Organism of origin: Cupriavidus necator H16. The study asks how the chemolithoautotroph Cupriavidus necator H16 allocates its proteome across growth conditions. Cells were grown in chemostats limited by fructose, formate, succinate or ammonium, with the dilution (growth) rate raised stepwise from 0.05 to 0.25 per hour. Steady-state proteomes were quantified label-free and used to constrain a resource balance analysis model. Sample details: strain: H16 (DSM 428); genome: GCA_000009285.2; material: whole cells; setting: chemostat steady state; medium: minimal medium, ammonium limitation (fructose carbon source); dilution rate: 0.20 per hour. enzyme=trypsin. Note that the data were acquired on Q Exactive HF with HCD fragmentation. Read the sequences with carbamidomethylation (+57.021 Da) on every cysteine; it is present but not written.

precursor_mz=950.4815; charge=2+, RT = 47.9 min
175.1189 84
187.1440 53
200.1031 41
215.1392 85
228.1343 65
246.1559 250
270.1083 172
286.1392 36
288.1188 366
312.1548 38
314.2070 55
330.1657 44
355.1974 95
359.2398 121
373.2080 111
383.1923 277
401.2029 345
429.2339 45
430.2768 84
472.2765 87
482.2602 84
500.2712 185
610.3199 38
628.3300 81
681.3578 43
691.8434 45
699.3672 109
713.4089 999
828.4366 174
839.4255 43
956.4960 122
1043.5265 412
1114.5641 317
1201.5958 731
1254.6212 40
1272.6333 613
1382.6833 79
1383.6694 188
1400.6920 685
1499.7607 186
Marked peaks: 175.1189 [y1 +R], 246.1559 [y2 +A], 359.2398 [y3 +I], 430.2768 [y4 +A], 713.4089 [y6 +PW], 828.4366 [y7 +D], 956.4960 [y8 +Q], 1043.5265 [y9 +S], 1114.5641 [y10 +A], 1201.5958 [y11 +S], 1272.6333 [y12 +A], 1400.6920 [y13 +Q], 1499.7607 [y14 +V], 288.1188 [b3 +ADT], 401.2029 [b4 +L], 500.2712 [b5 +V], 628.3300 [b6 +Q], 699.3672 [b7 +A], 1254.6212 [y12-H2O], 1382.6833 [y13-H2O], 1383.6694 [y13-NH3], 691.8434 [y13-H2O 2+], 270.1083 [b3-H2O], 383.1923 [b4-H2O], 482.2602 [b5-H2O], 610.3199 [b6-H2O], 681.3578 [b7-H2O], 839.4255 [b9-H2O], 373.2080 [a4], 472.2765 [a5], 187.1440 [int. TL-CO], 200.1031 [int. QA], 215.1392 [int. TL], 228.1343 [int. VQ], 312.1548 [int. DTL-H2O], 314.2070 [int. TLV], 330.1657 [int. DTL], 429.2339 [int. DTLV]
Leading candidate: ADTLVQASASQDPWAIAR
P(correct): 0.99
Modifications: none | Error: -0.1 ppm | Protein: ABC transporter (frcB, Q0K137)